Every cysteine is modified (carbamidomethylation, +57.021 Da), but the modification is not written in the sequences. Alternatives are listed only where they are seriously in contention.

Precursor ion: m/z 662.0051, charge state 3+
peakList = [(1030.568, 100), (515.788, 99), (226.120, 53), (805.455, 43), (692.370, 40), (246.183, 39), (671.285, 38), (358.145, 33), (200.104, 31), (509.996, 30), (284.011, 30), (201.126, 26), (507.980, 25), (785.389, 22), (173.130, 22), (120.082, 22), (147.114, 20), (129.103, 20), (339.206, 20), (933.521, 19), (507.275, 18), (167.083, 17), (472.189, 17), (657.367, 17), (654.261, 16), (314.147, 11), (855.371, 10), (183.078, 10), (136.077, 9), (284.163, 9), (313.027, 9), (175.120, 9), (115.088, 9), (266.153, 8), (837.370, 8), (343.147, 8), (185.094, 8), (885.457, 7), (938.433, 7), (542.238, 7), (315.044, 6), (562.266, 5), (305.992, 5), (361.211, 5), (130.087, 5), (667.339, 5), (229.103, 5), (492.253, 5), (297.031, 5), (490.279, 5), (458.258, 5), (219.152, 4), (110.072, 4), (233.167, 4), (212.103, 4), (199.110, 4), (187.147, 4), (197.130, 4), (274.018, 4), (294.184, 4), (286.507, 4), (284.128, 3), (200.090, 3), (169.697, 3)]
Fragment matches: 1030.568 (y9) | 515.788 (y9++) | 226.120 (int. PQ) | 805.455 (y7) | 692.370 (y6) | 246.183 (y2) | 671.285 (b6) | 358.145 (int. PME) | 200.104 (b2) | 201.126 (int. LS) | 173.130 (int. LS-CO) | 147.114 (y1) | 129.103 (y1-H2O) | 339.206 (int. PQL) | 933.521 (y8) | 507.275 (y9-NH3++) | 167.083 (int. PS-H2O) | 472.189 (int. NPME) | 657.367 (y12++) | 654.261 (b6-NH3) | 314.147 (b3) | 855.371 (b8) | 183.078 (b2-NH3) | 284.163 (int. PSV) | 266.153 (int. PSV-H2O) | 837.370 (b8-H2O) | 343.147 (int. NPM) | 185.094 (int. PS) | 542.238 (b5) | 361.211 (y3) | 130.087 (y1-NH3) | 229.103 (int. PM) | 492.253 (y4) | 458.258 (y8-H2O++) | 212.103 (int. NP) | 197.130 (int. VP)
Likeliest peptide: AQNPMEPSVPQLSLMDVK (prob. 99%)
Mods: none
Formula: C85H142N22O28S2
Bond coverage: 13 of 17
Protein: Tumor necrosis factor alpha-induced protein 3 (TNFAIP3, P21580)
Organism: Homo sapiens
Precursor neutral mass: 1982.993 Da
Residues the ladder does not order: A1-Q2, P4-M5, P7-S8, S13-L14

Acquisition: Taxon: Homo sapiens. Fragmentation method: HCD.